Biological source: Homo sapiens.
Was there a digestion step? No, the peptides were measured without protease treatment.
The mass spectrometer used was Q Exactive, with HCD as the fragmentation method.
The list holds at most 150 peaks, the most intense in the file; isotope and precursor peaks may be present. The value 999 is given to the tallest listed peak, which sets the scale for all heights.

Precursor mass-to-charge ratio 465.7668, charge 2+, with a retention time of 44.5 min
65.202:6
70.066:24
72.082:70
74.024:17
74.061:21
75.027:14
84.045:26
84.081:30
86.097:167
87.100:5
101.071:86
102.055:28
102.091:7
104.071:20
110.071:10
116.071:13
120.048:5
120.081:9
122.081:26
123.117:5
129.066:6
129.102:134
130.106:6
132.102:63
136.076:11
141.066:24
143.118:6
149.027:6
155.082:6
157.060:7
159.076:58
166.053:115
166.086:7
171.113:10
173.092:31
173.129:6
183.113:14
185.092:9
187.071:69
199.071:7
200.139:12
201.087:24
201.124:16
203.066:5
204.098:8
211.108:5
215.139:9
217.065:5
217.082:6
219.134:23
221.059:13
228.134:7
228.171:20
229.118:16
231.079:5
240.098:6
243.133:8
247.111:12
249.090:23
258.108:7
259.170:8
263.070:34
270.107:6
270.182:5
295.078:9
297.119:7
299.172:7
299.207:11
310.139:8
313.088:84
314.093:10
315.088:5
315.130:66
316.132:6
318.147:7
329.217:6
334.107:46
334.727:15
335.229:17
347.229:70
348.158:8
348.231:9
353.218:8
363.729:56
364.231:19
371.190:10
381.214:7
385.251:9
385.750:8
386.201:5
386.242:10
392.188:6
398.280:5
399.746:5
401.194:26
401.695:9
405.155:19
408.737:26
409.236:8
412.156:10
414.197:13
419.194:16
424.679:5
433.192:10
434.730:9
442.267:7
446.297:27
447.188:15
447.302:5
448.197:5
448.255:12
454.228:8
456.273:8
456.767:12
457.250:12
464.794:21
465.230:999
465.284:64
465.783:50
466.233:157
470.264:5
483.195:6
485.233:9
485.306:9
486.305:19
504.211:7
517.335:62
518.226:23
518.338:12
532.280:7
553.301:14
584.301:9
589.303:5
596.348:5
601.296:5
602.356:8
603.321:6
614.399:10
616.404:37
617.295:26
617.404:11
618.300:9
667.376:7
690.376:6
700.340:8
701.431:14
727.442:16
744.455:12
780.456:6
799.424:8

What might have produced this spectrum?
GEQVAVKSL, 0.99

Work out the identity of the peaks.
- V immonium, 72.082
- E-H2O immonium, 84.045
- K-NH3 immonium, 84.081
- L/I immonium, 86.097
- L/I immonium isotope, 87.100
- Q immonium, 101.071
- E immonium, 102.055
- y1, 132.102
- a2, 159.076
- b2, 187.071
- y2-H2O, 201.124
- y4-NH3 2+, 215.139
- y2, 219.134
- y5 2+, 259.170
- VAV internal, 270.182
- b3-H2O, 297.119
- QVA internal, 299.172
- AVK internal, 299.207
- b3, 315.130
- b3 isotope, 316.132
- y3-H2O, 329.217
- y3, 347.229
- y3 isotope, 348.231
- y7-H2O 2+, 363.729
- y7-H2O 2+ isotope, 364.231
- a4, 386.201
- AVKS internal, 386.242
- b4, 414.197
- y4, 446.297
- y4 isotope, 447.302
- prec-H2O 2+, 456.767
- prec-NH3 2+, 457.250
- b5, 485.233
- y5, 517.335
- y5 isotope, 518.338
- b6, 584.301
- y6, 616.404
- y6 isotope, 617.404
- y7-NH3, 727.442
- y7, 744.455
- b8, 799.424

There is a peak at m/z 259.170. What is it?
m/z 259.170 = y5 2+; the last 5 residues (AVKSL), charge 2+.

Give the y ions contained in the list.
y1, y2, y3, y4, y5, y6 and y7.

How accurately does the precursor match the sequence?
Taking 465.7664 as the calculated m/z, the error equals +0.9 ppm.

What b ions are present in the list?
b2, b3, b4, b5, b6 and b8.